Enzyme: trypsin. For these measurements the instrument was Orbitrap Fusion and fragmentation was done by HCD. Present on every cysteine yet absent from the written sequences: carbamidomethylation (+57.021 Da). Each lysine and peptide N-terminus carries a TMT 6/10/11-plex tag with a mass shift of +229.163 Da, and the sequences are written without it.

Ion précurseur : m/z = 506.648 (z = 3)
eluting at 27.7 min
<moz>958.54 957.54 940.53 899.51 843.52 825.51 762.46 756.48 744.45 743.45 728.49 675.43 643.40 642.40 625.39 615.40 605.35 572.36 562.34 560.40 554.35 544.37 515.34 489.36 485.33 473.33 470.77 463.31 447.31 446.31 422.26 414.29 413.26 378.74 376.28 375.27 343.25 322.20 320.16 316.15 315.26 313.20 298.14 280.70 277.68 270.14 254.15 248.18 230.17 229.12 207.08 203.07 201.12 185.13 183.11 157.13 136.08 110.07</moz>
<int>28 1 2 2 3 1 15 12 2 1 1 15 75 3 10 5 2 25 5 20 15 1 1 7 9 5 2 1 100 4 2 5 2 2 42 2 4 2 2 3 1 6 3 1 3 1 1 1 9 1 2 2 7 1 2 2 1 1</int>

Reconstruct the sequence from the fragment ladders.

The neutral mass calculated from the precursor m/z 506.648 and charge 3+ is 1516.922 Da.

The y series goes from the C-terminus, and its starting value is water plus a proton (19.018):
y1 376.28: +357.26 = K(+229.16)
y2 447.31: +71.03 = A
y3 560.40: +113.09 = L/I
y4 675.43: +115.03 = D
y5 762.46: +87.03 = S
Final y -> MH+: 755.47 = residues left unassigned

Series: b; read from: N-terminus; start: a proton (1.007):
b1 343.25: +342.24 = L/I with the terminal +229.16
b2 414.29: +71.04 = A
b3 485.33: +71.04 = A
b4 572.36: +87.03 = S
b5 643.40: +71.04 = A
b6 756.48: +113.08 = L/I
b7 843.52: +87.04 = S
b8 958.54: +115.02 = D
End of the b ladder to MH+ - H2O: 541.38 = residues left unassigned

Assigned peptide IAASALSDIAK, theoretical mass 1516.923 Da. The masses do not tell L from I, so that choice is not read from the ladders.

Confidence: near certain
Peak assignments: int. AL-28 at 157.13, int. LS-18 at 183.11, int. AL at 185.13, int. LS at 201.12, int. SD at 203.07, int. DI at 229.12, cleaved tag at 230.17, y3^2 at 280.70, int. LSD-18 at 298.14, a1 at 315.26, int. LSD at 316.15, b1 at 343.25, y1 at 376.28, b2 at 414.29, y2 at 447.31, b3 at 485.33, a4 at 544.37, b4-18 at 554.35, y3 at 560.40, b4 at 572.36, a5 at 615.40, b5-18 at 625.39, b5 at 643.40, y4 at 675.43, a6 at 728.49, y5-18 at 744.45, b6 at 756.48, y5 at 762.46, b7-18 at 825.51, b7 at 843.52, b8-18 at 940.53, b8 at 958.54